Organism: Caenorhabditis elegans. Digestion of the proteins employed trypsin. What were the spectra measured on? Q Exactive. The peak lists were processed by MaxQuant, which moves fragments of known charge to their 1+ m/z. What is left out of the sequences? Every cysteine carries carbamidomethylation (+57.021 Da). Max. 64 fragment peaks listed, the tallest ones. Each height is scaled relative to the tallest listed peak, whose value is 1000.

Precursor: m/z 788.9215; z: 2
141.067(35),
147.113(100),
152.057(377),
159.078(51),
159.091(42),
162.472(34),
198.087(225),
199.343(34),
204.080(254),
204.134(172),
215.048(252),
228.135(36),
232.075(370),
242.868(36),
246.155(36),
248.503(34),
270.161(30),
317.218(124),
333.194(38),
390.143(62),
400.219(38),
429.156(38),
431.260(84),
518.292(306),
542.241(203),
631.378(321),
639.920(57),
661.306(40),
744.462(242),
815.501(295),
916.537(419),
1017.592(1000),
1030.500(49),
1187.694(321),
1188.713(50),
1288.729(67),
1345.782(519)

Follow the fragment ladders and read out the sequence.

The precursor at m/z 788.9215 with charge 2+ has a neutral mass of 1575.828 Da.

y ions in order from the C-terminus, measured from water plus a proton (19.018):
y1 147.113: +128.095 = K
y2 204.134: +57.021 = G
y3 317.218: +113.084 = L/I
y4 431.260: +114.042 = N
y5 518.292: +87.032 = S
y6 631.378: +113.086 = L/I
y7 744.462: +113.084 = L/I
y8 815.501: +71.039 = A
y9 916.537: +101.036 = T
y10 1017.592: +101.055 = T
y12 1187.694: +170.102 = a mass that would fit A + V, or G + L/I
y13 1288.729: +101.035 = T
From the last y ion up to MH+: 288.11 = a mass that would fit C(+57.02) + K, or C(+57.02) + Q

b-ion series, N-terminus onward, starting at 1.007 (a proton):
b2 232.075: +231.068 = a mass that would fit A + C(+57.02)
b4 390.143: +158.068 = a mass that would fit A + S, or G + T
b? 661.306: +271.163 = residues not identified by this step

Across the two ladders, b 232.075 to the complement of y 1288.729: 57.04 = G

That gives {231.068}GT{170.102}TTALLSNLGK; these steps do not settle the rest. L is written for L/I.

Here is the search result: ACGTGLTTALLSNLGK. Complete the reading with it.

The gap of 231.068 is AC[Carbamidomethyl], calculated 231.068.
The gap of 170.102 is GL, calculated 170.106.
The whole peptide comes to 1575.829 Da, against 1575.828 measured.

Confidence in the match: secure
Interpreted peaks: y1 (147.113) | y2 (204.134) | y3 (317.218) | y4 (431.260) | y5 (518.292) | y6 (631.378) | y7 (744.462) | y8 (815.501) | y9 (916.537) | y10 (1017.592) | y12 (1187.694) | y13 (1288.729) | y14 (1345.782) | b2 (232.075) | b4 (390.143) | b7 (661.306) | b5-H2O (429.156) | b6-H2O (542.241) | a2 (204.080) | GT-H2O internal (141.067) | GT internal (159.078) | NL internal (228.135)